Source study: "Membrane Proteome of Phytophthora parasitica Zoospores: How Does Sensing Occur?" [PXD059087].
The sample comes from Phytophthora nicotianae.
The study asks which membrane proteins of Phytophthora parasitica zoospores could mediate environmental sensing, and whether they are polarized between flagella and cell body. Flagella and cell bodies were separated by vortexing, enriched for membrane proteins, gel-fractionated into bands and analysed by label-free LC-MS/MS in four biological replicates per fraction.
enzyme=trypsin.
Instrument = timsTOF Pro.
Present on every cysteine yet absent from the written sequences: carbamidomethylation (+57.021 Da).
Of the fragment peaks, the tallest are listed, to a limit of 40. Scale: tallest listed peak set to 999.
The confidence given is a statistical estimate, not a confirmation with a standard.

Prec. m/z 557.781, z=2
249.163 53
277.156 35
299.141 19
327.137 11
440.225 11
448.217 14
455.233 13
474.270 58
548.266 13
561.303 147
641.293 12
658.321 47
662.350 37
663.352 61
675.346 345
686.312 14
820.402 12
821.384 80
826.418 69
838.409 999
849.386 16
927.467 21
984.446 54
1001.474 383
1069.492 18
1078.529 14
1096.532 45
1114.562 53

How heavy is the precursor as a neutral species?
Using (m/z − 1.00728) × 2, the mass is 1113.547 Da.

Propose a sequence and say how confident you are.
{"IYYNSGLER": "confident"}

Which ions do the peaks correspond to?
249.16 [a2], 277.16 [b2], 299.14 [internal YY-CO], 327.14 [internal YY], 440.23 [b3], 474.27 [y4], 561.30 [y5], 641.29 [b5], 658.32 [y6-NH3], 675.35 [y6], 820.40 [y7-H2O], 821.38 [y7-NH3], 838.41 [y7], 984.45 [y8-NH3], 1001.47 [y8], 1114.56 [parent]

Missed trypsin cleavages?
Zero missed sites.

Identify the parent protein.
26S proteasome non-ATPase regulatory subunit 8 A (AM587_10014919, A0A0W8C3J6), residues 90 to 98 (other genes whose proteins hold it: 2).